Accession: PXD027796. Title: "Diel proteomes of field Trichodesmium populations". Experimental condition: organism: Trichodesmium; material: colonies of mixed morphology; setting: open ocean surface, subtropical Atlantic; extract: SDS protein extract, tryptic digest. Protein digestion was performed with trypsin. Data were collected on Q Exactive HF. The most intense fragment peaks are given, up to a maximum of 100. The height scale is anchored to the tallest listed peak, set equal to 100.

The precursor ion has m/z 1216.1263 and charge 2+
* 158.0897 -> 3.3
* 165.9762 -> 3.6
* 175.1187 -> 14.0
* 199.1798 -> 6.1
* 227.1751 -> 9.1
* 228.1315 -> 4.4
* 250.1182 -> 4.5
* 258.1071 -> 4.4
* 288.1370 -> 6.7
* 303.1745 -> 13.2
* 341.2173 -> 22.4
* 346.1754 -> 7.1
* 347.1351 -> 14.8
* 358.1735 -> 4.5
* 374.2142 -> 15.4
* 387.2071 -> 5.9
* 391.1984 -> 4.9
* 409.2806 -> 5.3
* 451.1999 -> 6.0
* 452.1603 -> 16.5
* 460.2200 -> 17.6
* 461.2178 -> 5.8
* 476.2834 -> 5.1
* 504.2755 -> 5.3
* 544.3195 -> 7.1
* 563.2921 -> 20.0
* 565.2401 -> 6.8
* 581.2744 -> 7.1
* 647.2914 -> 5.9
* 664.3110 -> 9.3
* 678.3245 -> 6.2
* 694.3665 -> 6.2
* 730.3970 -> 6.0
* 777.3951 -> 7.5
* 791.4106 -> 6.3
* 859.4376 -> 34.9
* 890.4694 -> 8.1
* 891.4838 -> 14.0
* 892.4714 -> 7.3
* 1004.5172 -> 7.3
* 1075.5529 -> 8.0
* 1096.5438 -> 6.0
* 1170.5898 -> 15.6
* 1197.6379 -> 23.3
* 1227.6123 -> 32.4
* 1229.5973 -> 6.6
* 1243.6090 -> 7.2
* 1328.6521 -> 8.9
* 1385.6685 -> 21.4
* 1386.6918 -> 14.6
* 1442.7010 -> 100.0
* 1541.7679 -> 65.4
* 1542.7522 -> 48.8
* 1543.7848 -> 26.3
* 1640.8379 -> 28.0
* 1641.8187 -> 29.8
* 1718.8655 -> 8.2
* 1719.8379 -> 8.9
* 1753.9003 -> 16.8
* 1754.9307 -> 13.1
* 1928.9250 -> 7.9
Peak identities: y1 175.1187, y3 303.1745, y4 374.2142, y6 544.3195, y7 730.3970, y8 859.4376, y11 1170.5898, y12 1227.6123, y13 1328.6521, y14 1385.6685, y15 1442.7010, y16 1541.7679, y17 1640.8379, y18 1753.9003, b2 227.1751, b3 341.2173, b4 504.2755, b5 678.3245, b6 791.4106, b7 890.4694, y1-NH3 158.0897, a2 199.1798, a4 476.2834, int(IN) 228.1315, int(C[Propionamide]L) 288.1370, int(C[Propionamide]LV) 387.2071, int(INY) 391.1984, int(YC[Propionamide]L) 451.1999, int(NYC[Propionamide]) 452.1603, int(INYC[Propionamide]) 565.2401
Proposed sequence: LINYC[Propionamide]LVVGGTGPVDEWGIAGAR
Confidence: 0.90
Modifications: propionamide on C5
Calculated mass: 2430.2366 Da
Mass error: +0.6 ppm
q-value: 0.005
Residues the ladder does not order: P13-D15, G18-I19, G21-A22